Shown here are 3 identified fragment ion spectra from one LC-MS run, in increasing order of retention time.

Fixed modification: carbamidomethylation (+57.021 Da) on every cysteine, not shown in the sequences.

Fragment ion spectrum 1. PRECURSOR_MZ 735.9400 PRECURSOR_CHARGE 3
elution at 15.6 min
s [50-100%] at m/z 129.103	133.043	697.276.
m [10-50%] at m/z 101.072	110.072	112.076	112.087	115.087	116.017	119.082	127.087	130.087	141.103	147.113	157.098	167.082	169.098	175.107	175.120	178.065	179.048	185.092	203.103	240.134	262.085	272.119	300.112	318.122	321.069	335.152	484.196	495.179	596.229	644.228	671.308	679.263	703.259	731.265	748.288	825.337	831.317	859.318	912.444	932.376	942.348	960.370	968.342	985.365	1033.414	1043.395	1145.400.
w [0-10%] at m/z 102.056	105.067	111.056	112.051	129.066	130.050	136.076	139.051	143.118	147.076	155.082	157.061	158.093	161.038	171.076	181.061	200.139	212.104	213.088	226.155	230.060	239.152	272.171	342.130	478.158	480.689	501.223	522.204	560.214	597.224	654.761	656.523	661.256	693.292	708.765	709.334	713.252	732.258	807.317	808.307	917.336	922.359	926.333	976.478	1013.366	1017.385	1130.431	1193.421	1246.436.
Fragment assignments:
  101.072 imm(Q)
  102.056 imm(E)
  112.087 imm(R-NH3)
  133.043 imm(C(cam))
  158.093 y1-NH3
  171.076 b1
  175.120 y1
  318.122 y2-NH3
  335.152 y2
  478.158 y3-NH3
  495.179 y3
  501.223 internal CRPS
  522.204 b8-H2O++
  596.229 y4
  679.263 y5-H2O
  697.276 y5
  807.317 y6-H2O
  808.307 y6-NH3
  825.337 y6
  859.318 b6-H2O
  968.342 y7-NH3
  985.365 y7
  1043.395 b8-H2O
  1145.400 y8
Rank 1: [+42.0106]-QETCCRPSCCQTTCCR
Reliability: 99%
Close rivals: none

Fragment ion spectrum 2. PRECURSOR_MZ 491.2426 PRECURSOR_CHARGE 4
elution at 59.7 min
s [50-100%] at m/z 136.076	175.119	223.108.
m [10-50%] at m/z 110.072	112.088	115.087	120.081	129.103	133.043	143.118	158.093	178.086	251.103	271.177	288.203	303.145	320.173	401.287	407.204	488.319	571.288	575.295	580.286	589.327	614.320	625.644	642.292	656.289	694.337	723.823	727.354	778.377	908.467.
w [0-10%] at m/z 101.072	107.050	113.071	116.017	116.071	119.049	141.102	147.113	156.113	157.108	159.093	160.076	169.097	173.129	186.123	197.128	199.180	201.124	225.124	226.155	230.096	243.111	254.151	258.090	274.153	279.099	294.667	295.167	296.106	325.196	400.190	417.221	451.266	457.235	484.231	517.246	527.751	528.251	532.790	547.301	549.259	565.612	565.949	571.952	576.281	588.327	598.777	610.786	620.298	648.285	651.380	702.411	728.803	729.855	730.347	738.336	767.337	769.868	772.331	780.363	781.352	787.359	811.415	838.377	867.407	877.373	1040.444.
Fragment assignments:
  112.088 imm(R-NH3)
  133.043 imm(C(cam))
  136.076 imm(Y)
  141.102 internal PA-CO
  157.108 y1-H2O
  158.093 y1-NH3
  169.097 internal PA
  173.129 internal SI-CO
  175.119 y1
  201.124 internal SI
  223.108 a2
  230.096 internal PC-CO
  251.103 b2
  258.090 internal PC
  271.177 y2-NH3
  288.203 y2
  320.173 internal YR
  401.287 y3
  407.204 b3
  488.319 y4
  527.751 b8++
  528.251 b8++ 13C
  532.790 y8++
  547.301 a5
  571.288 y13+++
  575.295 b5
  576.281 b9++
  614.320 y9++
  625.644 y14+++
  651.380 y5
  656.289 b10++
  694.337 y10++
  729.855 y11++
  769.868 y12-NH3++
  772.331 b12-H2O++
  778.377 y12++
  811.415 y6
  908.467 y7
Rank 1: SYRPACYRPCYSILR
Reliability: 99%
Close rivals: none

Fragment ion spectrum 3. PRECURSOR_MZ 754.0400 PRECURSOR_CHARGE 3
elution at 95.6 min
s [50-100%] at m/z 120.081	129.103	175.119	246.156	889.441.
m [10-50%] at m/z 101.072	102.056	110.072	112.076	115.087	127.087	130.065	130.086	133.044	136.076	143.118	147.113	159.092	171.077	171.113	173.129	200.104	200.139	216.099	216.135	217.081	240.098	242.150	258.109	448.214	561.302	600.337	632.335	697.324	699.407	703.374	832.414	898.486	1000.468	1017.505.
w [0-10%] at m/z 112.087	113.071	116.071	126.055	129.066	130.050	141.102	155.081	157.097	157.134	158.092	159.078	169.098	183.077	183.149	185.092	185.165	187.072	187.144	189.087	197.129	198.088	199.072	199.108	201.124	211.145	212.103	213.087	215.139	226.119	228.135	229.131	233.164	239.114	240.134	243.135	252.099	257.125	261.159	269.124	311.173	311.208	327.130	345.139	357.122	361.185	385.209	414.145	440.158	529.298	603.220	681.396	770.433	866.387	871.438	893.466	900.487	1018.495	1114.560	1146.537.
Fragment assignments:
  101.072 imm(Q)
  102.056 imm(E)
  112.087 imm(R-NH3)
  158.092 y1-NH3
  175.119 y1
  199.108 b2-NH3
  216.099 y4-NH3++
  216.135 b2
  229.131 y2-NH3
  240.098 internal GEA-H2O
  242.150 internal AAV
  246.156 y2
  258.109 internal GEA
  311.208 b3-H2O
  327.130 internal QSE-H2O
  345.139 internal QSE
  361.185 y3
  385.209 internal LEAA
  448.214 y4
  529.298 b5
  561.302 y5
  600.337 b6
  632.335 y6
  681.396 b7-H2O
  699.407 b7
  703.374 y7
  770.433 b8
  832.414 y8
  871.438 y9-H2O
  889.441 y9
  898.486 b9
  1000.468 y10-NH3
  1017.505 y10
  1114.560 b11
  1146.537 y11
Rank 1: SKLEAAVAQSEQ[+0.9840]QGEAALSDAR
Reliability: 85%
Close rivals: SKLEAAVAQSEQQ[+0.9840]GEAALSDAR (10%)

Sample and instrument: The sample analysed here came from Homo sapiens. Conditions of this sample: material: peripheral blood mononuclear cells; treatment: inflammatory stimulation; extract: nuclear proteins; method: Q Exactive LC-MS/MS. The spectra were recorded with HCD fragmentation.